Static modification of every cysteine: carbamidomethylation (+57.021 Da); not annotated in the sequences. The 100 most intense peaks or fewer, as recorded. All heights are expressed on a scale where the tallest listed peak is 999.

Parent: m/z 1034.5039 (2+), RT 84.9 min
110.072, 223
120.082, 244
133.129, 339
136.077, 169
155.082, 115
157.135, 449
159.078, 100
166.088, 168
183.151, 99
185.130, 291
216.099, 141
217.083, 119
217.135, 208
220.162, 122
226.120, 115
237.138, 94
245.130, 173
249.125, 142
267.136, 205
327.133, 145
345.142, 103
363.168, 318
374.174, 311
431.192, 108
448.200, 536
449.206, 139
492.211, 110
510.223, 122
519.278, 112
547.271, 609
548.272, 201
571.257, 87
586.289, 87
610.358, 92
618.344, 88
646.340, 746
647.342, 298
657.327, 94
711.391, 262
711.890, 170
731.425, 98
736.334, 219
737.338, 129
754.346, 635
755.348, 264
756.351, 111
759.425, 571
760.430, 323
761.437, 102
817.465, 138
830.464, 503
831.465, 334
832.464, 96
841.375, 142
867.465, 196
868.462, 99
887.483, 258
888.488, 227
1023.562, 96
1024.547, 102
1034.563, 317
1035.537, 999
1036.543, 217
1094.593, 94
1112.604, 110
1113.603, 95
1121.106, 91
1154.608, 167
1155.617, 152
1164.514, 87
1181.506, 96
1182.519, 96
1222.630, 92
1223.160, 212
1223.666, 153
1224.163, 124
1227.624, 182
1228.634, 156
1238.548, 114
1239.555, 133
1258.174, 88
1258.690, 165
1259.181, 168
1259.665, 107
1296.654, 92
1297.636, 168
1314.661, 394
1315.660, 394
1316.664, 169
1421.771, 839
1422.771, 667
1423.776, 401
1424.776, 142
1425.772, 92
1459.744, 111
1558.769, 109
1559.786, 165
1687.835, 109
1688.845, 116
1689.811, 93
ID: YFHVVIAGPQDSPFEGGTF (confident)
Intensity explained: 61% | Backbone bonds with an ion: 13 of 18 | From protein: Ubiquitin-conjugating enzyme E2 N (UBE2N, P61088) | Location: 34-52 | Species: Homo sapiens
Assignments: 646.340 b5 | 754.346 y7 | 547.271 b4 | 759.425 b6 | 448.200 b3 | 830.464 b7 | 157.135 internal IA-CO | 1314.661 b12 | 1315.660 b12 13C | 831.465 b7 13C | 760.430 b6 13C | 363.168 y4-H2O | 374.174 internal PFE | 647.342 b5 13C | 185.130 internal IA | 755.348 y7 13C | 887.483 b8 | 120.082 imm. F | 888.488 b8 13C | 110.072 imm. H | 736.334 y7-H2O | 217.135 internal PF-CO | 267.136 y2 | 548.272 b4 13C | 1227.624 b11 | 245.130 internal PF | 136.077 imm. Y | 1316.664 b12 13C2 | 1297.636 b12-NH3 | 166.088 y1 | 1228.634 b11 13C | 249.125 y2-H2O | 841.375 y8 | 216.099 internal GGT | 449.206 b3 13C | 1239.555 y12 13C | 737.338 y7-H2O 13C | 510.223 y5 | 1688.845 b15 13C | 226.120 internal PQ | 155.082 internal GP | 1238.548 y12 | 519.278 a4 | 756.351 y7 13C2 | 492.211 y5-H2O | 1112.604 b10 | 1687.835 b15 | 1558.769 b14 | 345.142 internal EGGT | 761.437 b6 13C2 | 159.078 internal GT | 731.425 a6 | 832.464 b7 13C2 | 1113.603 b10 13C | 1094.593 b10-H2O | 237.138 internal HV | 1296.654 b12-H2O | 618.344 a5

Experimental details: Organism of origin: Homo sapiens. Sample conditions: extract: whole proteome; method: triplex SILAC (light/medium/heavy), basic reversed-phase fractionation, Q Exactive; silac mix: light DMSO, medium lenalidomide 1 uM, heavy lenalidomide 10 uM; fraction: 18. The peptide ions were fragmented by HCD.